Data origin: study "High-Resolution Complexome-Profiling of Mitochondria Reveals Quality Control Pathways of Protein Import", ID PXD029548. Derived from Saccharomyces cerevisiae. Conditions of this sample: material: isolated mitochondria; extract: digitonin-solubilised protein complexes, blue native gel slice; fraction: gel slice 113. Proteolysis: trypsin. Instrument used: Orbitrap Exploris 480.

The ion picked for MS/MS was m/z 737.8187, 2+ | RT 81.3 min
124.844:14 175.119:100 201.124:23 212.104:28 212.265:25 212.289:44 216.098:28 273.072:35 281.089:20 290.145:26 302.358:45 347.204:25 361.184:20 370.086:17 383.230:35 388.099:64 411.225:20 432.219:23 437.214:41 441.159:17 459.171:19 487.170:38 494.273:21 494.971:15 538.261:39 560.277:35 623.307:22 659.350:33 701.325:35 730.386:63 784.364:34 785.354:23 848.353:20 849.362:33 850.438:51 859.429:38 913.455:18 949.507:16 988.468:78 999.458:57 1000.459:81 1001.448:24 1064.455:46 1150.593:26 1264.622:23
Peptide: (+27.99)-EDDVEEAVQAADR
Assignment confidence: very likely
Modified residues: formylation on the N-terminus; Formula: C58H91N17O28; Matched intensity: 38%; Cleavages seen: 11 of 12; Protein: Potassium-activated aldehyde dehydrogenase, mitochondrial (ALD4, P46367); Protein positions: 81-93; Organism: Saccharomyces cerevisiae; Observed mass: 1473.623 Da; Order not fixed by the main ion series: E1-D2
Fragment ions: 175.12: y1, 290.15: y2, 361.18: y3, 432.22: y4, 560.28: y5, 659.35: y6, 730.39: y7, 859.43: y8, 988.47: y9, 273.07: b2, 388.10: b3, 487.17: b4, 370.09: b3-H2O, 459.17: a4